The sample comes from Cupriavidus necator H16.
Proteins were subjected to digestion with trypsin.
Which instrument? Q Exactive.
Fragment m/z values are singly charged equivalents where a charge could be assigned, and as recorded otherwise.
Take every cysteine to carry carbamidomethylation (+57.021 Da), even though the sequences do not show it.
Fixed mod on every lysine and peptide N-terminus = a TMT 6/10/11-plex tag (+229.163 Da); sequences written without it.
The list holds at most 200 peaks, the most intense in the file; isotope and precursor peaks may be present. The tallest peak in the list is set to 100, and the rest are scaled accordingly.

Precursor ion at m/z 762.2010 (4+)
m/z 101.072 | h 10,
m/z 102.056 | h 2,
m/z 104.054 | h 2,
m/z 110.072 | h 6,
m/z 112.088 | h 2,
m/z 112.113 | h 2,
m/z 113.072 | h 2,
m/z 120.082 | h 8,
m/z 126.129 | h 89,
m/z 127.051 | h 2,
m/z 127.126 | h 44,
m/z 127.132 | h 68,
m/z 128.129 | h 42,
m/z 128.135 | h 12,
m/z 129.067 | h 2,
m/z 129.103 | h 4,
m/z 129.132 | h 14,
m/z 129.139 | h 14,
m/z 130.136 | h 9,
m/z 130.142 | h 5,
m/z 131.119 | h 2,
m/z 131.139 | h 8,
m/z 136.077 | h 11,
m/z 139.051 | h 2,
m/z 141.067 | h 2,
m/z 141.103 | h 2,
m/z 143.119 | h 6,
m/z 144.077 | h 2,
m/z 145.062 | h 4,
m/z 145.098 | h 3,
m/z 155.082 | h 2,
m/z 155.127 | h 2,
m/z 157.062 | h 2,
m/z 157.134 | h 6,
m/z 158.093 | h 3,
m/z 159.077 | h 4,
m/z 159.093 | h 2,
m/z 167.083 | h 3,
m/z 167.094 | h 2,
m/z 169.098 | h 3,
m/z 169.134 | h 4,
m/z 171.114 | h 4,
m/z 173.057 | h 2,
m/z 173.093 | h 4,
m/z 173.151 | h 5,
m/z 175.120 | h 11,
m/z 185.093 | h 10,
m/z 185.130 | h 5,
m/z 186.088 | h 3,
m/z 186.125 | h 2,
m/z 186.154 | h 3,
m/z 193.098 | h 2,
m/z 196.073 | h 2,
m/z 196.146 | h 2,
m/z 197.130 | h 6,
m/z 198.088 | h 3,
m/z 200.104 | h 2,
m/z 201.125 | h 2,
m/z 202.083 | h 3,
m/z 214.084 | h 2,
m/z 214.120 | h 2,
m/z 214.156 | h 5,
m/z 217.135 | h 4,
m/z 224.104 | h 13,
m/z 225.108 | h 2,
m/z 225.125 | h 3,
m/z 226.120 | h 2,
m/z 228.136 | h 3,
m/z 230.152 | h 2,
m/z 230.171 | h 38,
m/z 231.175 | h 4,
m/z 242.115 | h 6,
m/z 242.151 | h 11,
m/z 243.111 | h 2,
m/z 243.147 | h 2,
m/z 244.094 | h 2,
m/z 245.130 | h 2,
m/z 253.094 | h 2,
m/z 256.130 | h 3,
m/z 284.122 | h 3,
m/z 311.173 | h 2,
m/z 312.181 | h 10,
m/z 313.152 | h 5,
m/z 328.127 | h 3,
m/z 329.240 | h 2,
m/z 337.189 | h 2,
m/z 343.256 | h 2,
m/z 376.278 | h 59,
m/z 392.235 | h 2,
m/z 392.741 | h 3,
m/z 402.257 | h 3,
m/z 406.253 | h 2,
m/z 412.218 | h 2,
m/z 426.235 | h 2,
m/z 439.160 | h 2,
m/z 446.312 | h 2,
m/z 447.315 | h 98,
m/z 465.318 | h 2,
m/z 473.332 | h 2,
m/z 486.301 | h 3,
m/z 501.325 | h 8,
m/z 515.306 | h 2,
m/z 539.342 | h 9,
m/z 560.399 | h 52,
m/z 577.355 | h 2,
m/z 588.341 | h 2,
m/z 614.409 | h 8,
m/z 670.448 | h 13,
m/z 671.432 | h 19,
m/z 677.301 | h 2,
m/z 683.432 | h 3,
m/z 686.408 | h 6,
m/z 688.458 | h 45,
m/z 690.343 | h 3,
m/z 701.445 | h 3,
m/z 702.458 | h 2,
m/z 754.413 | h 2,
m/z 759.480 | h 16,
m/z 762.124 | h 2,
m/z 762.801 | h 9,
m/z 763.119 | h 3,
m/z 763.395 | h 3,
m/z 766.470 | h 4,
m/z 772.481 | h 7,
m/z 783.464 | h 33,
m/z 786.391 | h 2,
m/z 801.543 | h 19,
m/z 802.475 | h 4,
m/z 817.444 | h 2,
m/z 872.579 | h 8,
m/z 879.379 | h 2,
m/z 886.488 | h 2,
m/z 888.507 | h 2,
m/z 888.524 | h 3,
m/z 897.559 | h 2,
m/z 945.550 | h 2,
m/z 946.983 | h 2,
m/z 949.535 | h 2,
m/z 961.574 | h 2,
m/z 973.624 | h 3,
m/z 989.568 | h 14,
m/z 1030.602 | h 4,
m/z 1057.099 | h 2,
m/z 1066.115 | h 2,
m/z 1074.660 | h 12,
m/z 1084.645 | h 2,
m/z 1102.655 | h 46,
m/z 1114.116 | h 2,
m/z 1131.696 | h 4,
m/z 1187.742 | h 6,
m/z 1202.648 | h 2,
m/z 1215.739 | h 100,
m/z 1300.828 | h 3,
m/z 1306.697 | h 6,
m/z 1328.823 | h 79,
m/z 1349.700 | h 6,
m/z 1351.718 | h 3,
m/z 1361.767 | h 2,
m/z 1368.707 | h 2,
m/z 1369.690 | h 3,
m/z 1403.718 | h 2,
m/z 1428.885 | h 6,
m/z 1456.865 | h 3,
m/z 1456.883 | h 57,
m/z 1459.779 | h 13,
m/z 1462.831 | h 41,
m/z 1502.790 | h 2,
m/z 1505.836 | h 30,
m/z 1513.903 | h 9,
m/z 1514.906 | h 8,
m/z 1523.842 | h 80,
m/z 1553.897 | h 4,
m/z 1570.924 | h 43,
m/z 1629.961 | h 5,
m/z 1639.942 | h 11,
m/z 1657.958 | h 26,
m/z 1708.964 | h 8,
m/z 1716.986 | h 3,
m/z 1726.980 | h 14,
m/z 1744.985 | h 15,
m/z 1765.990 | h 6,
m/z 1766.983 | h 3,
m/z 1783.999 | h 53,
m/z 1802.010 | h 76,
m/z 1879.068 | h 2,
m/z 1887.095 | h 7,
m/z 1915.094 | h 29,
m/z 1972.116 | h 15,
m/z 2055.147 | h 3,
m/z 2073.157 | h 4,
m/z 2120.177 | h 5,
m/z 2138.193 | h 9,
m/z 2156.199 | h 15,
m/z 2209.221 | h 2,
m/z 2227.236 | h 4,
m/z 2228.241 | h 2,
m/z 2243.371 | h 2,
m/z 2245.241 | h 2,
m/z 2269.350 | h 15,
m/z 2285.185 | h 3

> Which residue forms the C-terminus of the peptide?
Lysine, written K.

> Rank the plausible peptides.
* GKDETLLIQGGSSGIGTTAIQIAK (99%)

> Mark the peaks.
Imm-Q (101.072); Imm-E (102.056); reporter ion (126.129); internal GS-H2O (127.051); reporter ion (127.126); reporter ion (127.132); reporter ion (128.129); reporter ion (128.135); reporter ion (129.132); reporter ion (129.139); reporter ion (130.136); reporter ion (130.142); reporter ion (131.139); internal GT-H2O (141.067); internal GI-CO (143.119); internal GS (145.062); internal TA-CO (145.098); internal TA-H2O (155.082); internal AI-CO (157.134); internal QG-CO (158.093); internal GT (159.077); internal GI (171.114); internal TA (173.093); internal AI (185.130); internal QG (186.088); internal GGS (202.083); internal IQ-CO (214.156); internal GIG (228.136); tag ion (230.171); tag ion iso1 (231.175); internal IQ (242.151); internal QGG (243.111); y1 (376.278); y2 (447.315); y3 (560.399); y4-H2O (670.448); y4-NH3 (671.432); y12-NH3²⁺ (686.408); y4 (688.458); b3 (759.480); y5 (801.543); y6 (872.579); b4 (888.524); b15-NH3²⁺ (949.535); a5 (961.574); y7 (973.624); b5 (989.568); a6 (1074.660); b6-H2O (1084.645); b6 (1102.655); b19-H2O²⁺ (1114.116); y9 (1131.696); a7 (1187.742); b7 (1215.739); a8 (1300.828); b8 (1328.823); a9 (1428.885); b9 (1456.883); b10 (1513.903); b10 iso1 (1514.906); b11-NH3 (1553.897); b11 (1570.924); a12 (1629.961); b12-H2O (1639.942); b12 (1657.958); a13 (1716.986); b13-H2O (1726.980); b13 (1744.985); b14-H2O (1783.999); b14 (1802.010); a15 (1887.095); b15 (1915.094); b16 (1972.116); b17-H2O (2055.147); b17 (2073.157); b18-H2O (2156.199); b19-H2O (2227.236); b19-H2O iso1 (2228.241); b19 (2245.241)

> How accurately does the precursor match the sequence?
Calculation gives m/z 762.1995, hence an error of +1.9 ppm.

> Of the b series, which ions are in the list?
b3, b4, b5, b6, b7, b8, b9, b10, b11, b12, b13, b14, b15, b16, b17 and b19.

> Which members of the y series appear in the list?
y1, y2, y3, y4, y5, y6, y7 and y9.